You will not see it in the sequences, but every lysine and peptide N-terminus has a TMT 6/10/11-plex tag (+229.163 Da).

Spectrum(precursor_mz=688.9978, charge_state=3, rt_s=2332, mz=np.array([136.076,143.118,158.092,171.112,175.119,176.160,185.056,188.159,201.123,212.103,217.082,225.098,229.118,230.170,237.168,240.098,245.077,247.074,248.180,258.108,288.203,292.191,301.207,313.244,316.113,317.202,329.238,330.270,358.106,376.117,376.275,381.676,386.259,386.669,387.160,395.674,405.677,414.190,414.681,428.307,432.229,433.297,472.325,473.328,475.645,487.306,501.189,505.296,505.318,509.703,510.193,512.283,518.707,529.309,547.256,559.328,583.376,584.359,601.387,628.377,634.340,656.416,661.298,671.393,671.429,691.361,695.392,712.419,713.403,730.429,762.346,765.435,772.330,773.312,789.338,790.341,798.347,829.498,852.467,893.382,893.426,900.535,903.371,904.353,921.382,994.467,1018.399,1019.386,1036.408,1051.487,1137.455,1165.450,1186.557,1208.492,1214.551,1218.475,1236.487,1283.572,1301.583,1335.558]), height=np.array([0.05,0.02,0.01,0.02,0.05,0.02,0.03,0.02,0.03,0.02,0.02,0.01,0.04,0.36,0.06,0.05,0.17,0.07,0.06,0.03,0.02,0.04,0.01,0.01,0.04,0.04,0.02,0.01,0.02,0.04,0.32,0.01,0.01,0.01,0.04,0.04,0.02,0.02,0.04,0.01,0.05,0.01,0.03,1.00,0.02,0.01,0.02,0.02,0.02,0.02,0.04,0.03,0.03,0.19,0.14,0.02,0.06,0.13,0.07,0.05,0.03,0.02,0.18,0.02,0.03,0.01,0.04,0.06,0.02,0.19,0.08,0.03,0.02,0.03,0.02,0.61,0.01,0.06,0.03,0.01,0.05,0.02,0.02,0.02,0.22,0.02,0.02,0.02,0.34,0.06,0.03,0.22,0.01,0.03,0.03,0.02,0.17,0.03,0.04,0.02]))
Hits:
#1 SDDNEMDEAVEQPK [firm, 99%]
Modifications: only the fixed ones; Monoisotopic mass: 2063.9723 Da; Precursor mass error: -0.4 ppm; Share of listed intensity explained: 77%; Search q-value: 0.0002; Observed mass: 2063.972 Da; Order not shown by the fragments: none
Peak identities:
* 143.118 = internal AV-CO
* 171.112 = internal AV
* 201.123 = internal VE-CO
* 217.082 = internal DE-CO
* 229.118 = internal VE
* 230.170 = tag ion
* 237.168 = y2^2
* 240.098 = internal EQ-H2O
* 245.077 = internal DE
* 247.074 = internal MD
* 258.108 = internal EQ
* 316.113 = internal DEA
* 317.202 = b1
* 358.106 = internal EMD-H2O
* 376.117 = internal EMD
* 376.275 = y1
* 432.229 = b2
* 473.328 = y2
* 547.256 = b3
* 583.376 = y3-H2O
* 584.359 = y3-NH3
* 601.387 = y3
* 661.298 = b4
* 712.419 = y4-H2O
* 713.403 = y4-NH3
* 730.429 = y4
* 762.346 = a5
* 772.330 = b5-H2O
* 773.312 = b5-NH3
* 790.341 = b5
* 829.498 = y5
* 893.382 = a6
* 900.535 = y6
* 903.371 = b6-H2O
* 904.353 = b6-NH3
* 921.382 = b6
* 1018.399 = b7-H2O
* 1019.386 = b7-NH3
* 1036.408 = b7
* 1137.455 = a8
* 1165.450 = b8
* 1208.492 = a9
* 1218.475 = b9-H2O
* 1236.487 = b9
* 1335.558 = b10

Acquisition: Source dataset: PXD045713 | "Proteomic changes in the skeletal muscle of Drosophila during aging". The sample under study is from Drosophila melanogaster. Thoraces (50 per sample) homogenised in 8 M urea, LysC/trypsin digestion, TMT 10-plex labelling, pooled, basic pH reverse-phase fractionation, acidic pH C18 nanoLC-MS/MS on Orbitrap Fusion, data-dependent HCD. Sample conditions: run type: fraction series; strain: w1118; material: thorax (skeletal muscle), male; mixed conditions: age 1 week and 8 weeks; fraction: 12. The digesting enzyme was trypsin. Instrument: Orbitrap Fusion (fragmentation by HCD).